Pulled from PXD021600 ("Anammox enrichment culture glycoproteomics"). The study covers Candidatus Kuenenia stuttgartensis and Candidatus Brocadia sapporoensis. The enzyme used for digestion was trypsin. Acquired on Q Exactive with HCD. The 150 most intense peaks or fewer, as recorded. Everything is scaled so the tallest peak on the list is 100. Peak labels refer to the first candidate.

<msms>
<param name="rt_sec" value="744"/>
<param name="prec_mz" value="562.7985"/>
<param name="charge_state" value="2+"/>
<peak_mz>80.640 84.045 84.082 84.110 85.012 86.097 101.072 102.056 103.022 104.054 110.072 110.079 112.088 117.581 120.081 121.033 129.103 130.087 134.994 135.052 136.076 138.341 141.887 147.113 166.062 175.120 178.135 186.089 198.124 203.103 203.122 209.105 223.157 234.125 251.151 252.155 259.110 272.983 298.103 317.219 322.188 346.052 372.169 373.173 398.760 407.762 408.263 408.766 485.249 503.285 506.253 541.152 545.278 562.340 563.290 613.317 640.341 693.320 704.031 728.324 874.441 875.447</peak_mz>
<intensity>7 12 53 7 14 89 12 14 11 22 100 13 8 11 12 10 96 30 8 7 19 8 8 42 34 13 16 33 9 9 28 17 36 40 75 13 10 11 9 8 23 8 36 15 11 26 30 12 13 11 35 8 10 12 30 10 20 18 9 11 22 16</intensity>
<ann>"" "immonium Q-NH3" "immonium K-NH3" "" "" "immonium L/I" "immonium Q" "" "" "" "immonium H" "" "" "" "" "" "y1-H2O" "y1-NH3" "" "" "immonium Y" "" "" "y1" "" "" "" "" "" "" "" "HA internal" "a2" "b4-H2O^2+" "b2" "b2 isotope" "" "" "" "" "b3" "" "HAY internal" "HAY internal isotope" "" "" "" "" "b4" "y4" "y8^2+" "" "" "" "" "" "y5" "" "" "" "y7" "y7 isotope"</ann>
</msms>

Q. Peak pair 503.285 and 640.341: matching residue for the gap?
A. gap=137.056; residue=histidine (H); residue mass=137.059

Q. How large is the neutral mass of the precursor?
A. 1123.582 Da = 2 × (m/z − 1.00728).

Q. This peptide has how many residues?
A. 9 residues long.

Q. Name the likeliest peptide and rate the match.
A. LHAYHLQDK
Assignment confidence: 0.99
Other possibilities: none in contention

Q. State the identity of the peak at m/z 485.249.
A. m/z 485.249: b4, the first 4 residues (LHAY), charge 1+.